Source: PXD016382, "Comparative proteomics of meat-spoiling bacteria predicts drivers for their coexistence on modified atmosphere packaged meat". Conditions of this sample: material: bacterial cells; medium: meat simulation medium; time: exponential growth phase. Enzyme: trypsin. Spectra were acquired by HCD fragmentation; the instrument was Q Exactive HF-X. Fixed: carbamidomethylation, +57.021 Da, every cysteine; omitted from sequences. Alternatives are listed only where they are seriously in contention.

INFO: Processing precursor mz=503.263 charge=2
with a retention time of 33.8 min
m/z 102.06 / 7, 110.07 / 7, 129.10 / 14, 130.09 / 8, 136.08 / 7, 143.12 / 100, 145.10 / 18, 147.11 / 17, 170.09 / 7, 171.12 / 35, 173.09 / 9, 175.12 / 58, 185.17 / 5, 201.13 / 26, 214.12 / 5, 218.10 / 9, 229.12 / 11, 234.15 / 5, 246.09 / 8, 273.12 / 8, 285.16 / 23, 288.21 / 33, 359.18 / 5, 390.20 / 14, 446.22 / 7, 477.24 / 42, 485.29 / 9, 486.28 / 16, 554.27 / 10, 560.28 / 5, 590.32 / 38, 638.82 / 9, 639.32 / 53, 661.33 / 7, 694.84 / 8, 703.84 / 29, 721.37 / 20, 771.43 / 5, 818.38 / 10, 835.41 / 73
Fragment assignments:
- 102.06: immonium E
- 129.10: y1-18
- 130.09: y1-17
- 143.12: a2
- 147.11: y1
- 171.12: b2
- 201.13: internal LS
- 214.12: internal VN
- 218.10: internal NM-28
- 246.09: internal NM
- 285.16: b3
- 359.18: internal NML
- 390.20: y4
- 477.24: y5
- 590.32: y6
- 721.37: y7
- 818.38: y8-17
- 835.41: y8
Putative peptide: AVNMLSGGEK - almost certain
Modified residues: none | Monoisotopic mass: 1004.4961 Da | Matched intensity: 58% | Source protein: ABC transporter ATP-binding protein (CNY62_02695, A0A1D2L7Y9) | Position in protein: 444-453 | Stretches of unproven order: A1-V2, G7-E9